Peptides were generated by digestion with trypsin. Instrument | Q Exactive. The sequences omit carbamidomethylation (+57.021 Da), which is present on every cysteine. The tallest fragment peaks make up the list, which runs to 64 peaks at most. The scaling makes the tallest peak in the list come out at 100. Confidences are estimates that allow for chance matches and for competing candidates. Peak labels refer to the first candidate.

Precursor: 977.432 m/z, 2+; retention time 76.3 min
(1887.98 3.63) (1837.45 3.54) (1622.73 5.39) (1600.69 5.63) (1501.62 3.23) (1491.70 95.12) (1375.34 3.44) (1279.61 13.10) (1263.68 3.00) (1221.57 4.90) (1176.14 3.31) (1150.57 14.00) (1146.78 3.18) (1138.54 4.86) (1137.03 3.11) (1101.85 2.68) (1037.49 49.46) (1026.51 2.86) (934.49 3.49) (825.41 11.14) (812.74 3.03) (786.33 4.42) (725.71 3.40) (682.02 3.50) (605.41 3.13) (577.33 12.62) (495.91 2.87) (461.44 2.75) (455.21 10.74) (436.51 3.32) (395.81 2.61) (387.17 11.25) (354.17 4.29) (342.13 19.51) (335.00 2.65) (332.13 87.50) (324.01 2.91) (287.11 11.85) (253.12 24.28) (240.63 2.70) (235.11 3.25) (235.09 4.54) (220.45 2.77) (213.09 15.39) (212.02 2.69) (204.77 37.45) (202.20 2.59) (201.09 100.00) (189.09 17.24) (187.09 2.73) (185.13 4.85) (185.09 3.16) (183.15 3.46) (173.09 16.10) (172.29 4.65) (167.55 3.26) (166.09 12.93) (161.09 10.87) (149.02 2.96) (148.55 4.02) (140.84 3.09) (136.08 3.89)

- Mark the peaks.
  b2	201.09
y13	1491.70
b3	332.13
y9	1037.49
y2	253.12
internal PDE	342.13
internal TS	189.09
a2	173.09
internal PD	213.09
y10	1150.57
y11	1279.61
y1	166.09
y7	825.41
internal TS-CO	161.09
internal PDEL	455.21
b14	1600.69
y14	1622.73
y3	354.17
y2-H2O	235.11
b13	1501.62
internal PD-CO	185.09

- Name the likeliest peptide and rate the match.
  AEMMPDELPDRSEVTSF, probability 99%

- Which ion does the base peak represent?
  The m/z 201.09 peak is b2, meaning the first 2 residues (AE), charge 1+.

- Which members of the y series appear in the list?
  y1, y2, y3, y7, y9, y10, y11, y13 and y14.

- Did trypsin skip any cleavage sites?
  Missed after R11; count 1.